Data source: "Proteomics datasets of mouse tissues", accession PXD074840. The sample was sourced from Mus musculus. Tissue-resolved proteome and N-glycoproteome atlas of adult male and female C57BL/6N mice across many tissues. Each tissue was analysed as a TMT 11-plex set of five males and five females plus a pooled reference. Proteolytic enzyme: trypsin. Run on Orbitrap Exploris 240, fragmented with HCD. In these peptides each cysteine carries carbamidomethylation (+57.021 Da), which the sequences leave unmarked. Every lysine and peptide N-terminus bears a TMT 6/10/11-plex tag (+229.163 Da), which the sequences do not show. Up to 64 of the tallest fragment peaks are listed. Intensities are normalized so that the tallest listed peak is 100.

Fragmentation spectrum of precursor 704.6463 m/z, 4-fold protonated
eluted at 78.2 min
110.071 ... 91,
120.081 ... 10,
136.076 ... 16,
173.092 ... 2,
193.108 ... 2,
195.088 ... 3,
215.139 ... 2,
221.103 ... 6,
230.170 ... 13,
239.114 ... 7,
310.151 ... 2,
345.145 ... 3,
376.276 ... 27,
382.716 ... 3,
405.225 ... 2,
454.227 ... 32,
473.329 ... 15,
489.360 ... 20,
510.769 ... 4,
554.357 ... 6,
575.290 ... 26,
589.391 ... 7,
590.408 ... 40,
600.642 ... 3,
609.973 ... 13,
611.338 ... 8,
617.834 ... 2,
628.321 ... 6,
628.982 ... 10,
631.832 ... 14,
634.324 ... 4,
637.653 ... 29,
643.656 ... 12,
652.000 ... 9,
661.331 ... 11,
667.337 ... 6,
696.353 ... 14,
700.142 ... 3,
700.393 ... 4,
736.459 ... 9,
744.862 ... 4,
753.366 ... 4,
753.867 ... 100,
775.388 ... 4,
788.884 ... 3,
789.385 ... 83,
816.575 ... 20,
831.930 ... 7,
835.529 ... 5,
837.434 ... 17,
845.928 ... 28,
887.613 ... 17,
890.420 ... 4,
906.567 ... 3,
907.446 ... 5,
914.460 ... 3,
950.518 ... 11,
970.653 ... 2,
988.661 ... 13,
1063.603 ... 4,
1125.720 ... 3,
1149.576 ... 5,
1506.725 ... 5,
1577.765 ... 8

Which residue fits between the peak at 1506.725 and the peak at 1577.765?
It works out to 71.040, which fits alanine (A) (residue mass 71.037).

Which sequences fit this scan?
RYNEDLELEDAIHTAILTLK 0.99

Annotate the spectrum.
b10²⁺ 753.867 | imm(H) 110.071 | b11²⁺ 789.385 | y3 590.408 | b5²⁺ 454.227 | b12²⁺ 845.928 | y1 376.276 | b7²⁺ 575.290 | y5 816.575 | y2 489.360 | y6 887.613 | imm(Y) 136.076 | b8²⁺ 631.832 | b9²⁺ 696.353 | tag ion 230.170 | y7 988.661 | b13³⁺ 609.973 | b14³⁺ 643.656 | b11 1577.765 | int HT 239.114 | b15³⁺ 667.337 | y8-H2O²⁺ 554.357 | int HT-H2O 221.103 | b10 1506.725 | b7 1149.576 | b5 907.446 | b5-NH3 890.420 | b4-NH3 775.388 | precursor-NH3⁴⁺ 700.393 | b6²⁺ 510.769 | b10-H2O²⁺ 744.862 | y8 1125.720 | b13²⁺ 914.460 | precursor-H2O⁴⁺ 700.142 | int TA 173.092 | y7-H2O 970.653 | int HTA 310.151 | int LT 215.139

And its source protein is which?
Proteasome subunit alpha type-2 (Psma2, P49722), residues 177 to 196.

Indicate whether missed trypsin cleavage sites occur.
Cleavage did not occur after R1; the total is 1.